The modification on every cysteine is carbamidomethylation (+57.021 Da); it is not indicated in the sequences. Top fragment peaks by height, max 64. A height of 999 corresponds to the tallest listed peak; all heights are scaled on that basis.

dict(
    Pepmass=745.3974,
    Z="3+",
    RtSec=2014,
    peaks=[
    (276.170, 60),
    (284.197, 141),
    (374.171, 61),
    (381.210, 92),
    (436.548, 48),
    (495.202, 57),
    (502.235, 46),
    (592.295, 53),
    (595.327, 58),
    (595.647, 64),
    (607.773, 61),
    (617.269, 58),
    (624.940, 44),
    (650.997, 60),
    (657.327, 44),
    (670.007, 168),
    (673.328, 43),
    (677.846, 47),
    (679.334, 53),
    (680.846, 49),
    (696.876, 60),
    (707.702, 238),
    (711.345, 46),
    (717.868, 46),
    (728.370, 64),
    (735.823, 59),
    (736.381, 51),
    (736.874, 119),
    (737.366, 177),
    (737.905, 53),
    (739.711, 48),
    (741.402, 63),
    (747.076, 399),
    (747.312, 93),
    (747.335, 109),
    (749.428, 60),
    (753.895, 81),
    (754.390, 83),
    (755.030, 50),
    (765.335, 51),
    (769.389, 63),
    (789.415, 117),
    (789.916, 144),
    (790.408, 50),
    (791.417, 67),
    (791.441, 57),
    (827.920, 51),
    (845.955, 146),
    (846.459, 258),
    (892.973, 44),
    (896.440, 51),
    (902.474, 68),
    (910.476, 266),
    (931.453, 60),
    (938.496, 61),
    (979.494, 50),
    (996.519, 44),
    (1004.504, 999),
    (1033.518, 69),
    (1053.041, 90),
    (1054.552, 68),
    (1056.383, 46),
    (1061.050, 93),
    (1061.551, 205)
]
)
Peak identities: 381.210 y3 +YAK | 696.876 y11 2+ | 753.895 y12 2+ +N | 789.415 y13 2+ +A | 845.955 y14 2+ +L | 910.476 y15 2+ +E | 650.997 y16 3+ +M | 1004.504 y17 2+ +G | 670.007 y17 3+ | 1061.050 y18 2+ +L | 707.702 y18 3+ | 284.197 b3 +ILG | 938.496 b9-NH3 | 739.711 p-NH3 3+ | 374.171 internal MEL | 754.390 y12 2+ isotope | 789.916 y13 2+ isotope | 846.459 y14 2+ isotope | 1061.551 y18 2+ isotope
Possible peptides:
1. ILGMELANLKEERNEIYAK (confidence 99%)
PTMs: none
Precursor error: -3.3 ppm
Intensity explained: 52%
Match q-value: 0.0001
Neutral mass: 2233.170 Da
Order not shown by the fragments: L9-I16, Y17-K19

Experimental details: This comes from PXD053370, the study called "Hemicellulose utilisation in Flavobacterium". Sample origin: Flavobacterium sp. F52. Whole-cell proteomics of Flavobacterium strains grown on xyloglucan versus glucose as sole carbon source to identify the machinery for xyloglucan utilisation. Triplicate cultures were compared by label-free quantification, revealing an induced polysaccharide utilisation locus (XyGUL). The sample was digested using trypsin. Acquisition instrument: Orbitrap Fusion.